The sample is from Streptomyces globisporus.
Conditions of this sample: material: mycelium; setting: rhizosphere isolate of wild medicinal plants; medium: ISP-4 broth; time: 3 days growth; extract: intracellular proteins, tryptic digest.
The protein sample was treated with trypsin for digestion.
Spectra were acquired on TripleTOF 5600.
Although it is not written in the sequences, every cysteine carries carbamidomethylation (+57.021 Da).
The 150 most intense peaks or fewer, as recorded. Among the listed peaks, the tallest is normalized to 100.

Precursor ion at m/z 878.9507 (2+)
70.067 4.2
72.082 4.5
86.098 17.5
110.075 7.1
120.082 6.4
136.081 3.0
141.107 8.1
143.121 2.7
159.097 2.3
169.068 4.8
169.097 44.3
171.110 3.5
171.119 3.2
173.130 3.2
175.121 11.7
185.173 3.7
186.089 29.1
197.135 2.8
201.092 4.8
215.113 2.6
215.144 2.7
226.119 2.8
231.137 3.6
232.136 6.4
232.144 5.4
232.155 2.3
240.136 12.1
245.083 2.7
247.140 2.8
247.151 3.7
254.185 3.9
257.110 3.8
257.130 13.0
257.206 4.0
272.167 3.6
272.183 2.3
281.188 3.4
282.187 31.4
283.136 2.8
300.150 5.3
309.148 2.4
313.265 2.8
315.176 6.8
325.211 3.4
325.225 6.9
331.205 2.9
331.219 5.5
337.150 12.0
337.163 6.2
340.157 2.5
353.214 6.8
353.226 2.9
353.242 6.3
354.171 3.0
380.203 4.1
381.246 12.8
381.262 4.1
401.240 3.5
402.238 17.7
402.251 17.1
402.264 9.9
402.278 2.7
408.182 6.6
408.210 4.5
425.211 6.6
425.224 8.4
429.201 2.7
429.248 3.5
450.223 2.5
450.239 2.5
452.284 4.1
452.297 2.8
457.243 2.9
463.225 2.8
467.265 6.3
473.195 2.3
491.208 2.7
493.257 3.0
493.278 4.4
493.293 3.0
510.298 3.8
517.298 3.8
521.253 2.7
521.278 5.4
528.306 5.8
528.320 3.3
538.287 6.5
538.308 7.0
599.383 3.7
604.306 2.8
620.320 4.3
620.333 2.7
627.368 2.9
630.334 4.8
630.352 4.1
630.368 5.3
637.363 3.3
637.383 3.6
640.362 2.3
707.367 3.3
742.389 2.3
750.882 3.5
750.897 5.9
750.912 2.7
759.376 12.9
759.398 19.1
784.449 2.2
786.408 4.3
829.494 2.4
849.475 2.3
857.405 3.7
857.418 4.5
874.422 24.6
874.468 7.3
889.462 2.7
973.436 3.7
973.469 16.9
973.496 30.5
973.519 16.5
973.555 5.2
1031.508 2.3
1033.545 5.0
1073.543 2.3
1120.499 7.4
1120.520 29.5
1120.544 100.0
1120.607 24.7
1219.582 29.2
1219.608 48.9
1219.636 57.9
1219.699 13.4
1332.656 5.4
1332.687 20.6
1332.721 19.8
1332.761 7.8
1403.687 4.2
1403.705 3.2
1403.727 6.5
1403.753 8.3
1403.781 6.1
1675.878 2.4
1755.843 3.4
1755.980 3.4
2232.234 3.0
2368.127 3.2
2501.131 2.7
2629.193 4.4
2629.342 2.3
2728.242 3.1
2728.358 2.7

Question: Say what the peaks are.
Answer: 175.121 = y1 +R | 232.144 = y2 +G | 331.205 = y3 +V | 402.251 = y4 +A | 630.352 = y6 +ID | 759.398 = y7 +E | 874.422 = y8 +D | 973.496 = y9 +V | 1120.544 = y10 +F | 1219.636 = y11 +V | 1332.721 = y12 +I | 1403.753 = y13 +A | 750.897 = y14^2+ +P | 186.089 = b2 +AN | 354.171 = b4 +AP | 425.211 = b5 +A | 538.308 = b6 +I | 637.363 = b7 +V | 784.449 = b8 +F | 215.113 = y2-NH3 | 857.405 = y8-NH3 | 429.201 = y8-NH3^2+ | 742.389 = y14-NH3^2+ | 337.150 = b4-NH3 | 408.182 = b5-NH3 | 521.278 = b6-NH3 | 620.333 = b7-NH3 | 240.136 = internal APA | 528.320 = internal PAIVF | 70.067 = Imm-P | 72.082 = Imm-V | 86.098 = Imm-L/I | 120.082 = Imm-F

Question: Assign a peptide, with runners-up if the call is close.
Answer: ANAPAIVFVDEIDAVGR, probability 90%

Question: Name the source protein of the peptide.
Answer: ATP-dependent zinc metalloprotease FtsH (hflB, A0A423UYG7), residues 263 to 279.

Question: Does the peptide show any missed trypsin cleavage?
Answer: The peptide contains none.